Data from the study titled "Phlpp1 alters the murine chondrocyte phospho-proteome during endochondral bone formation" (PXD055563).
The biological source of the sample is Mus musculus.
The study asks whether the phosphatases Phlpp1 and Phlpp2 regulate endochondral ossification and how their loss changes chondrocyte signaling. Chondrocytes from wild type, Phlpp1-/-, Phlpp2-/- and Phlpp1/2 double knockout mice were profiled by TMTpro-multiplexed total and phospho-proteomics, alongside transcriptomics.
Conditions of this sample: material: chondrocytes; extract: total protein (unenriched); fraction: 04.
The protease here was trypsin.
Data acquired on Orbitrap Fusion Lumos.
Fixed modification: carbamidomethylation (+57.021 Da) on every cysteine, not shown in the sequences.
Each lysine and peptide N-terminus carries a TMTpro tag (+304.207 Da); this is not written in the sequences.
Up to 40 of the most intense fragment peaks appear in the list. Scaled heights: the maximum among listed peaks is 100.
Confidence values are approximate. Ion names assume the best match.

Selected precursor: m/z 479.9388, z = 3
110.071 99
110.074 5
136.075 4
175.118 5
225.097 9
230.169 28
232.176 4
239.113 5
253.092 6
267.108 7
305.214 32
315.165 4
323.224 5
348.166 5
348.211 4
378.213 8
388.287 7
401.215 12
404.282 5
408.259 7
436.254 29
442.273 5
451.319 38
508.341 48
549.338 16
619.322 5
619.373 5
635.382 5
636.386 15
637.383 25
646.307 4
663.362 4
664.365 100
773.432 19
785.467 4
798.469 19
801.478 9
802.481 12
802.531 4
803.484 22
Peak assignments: 110.07: imm(H), 225.10: int DH-CO, 239.11: int HE-CO, 253.09: int DH, 267.11: int HE, 305.21: intact tag, 401.22: b4++, 408.26: a1, 436.25: b1, 451.32: y1, 508.34: y2, 549.34: b2, 619.37: y3-H2O, 637.38: y3, 664.37: b3
Sequences that fit:
1) MLDHEGK (confidence 99%)
PTMs: only the fixed ones
Elemental formula: C50[13C]14H106N12[15N]4O18S
Bond coverage: 6 of 6
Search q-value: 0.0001
Precursor neutral mass: 1436.795 Da
Order not shown by the fragments: none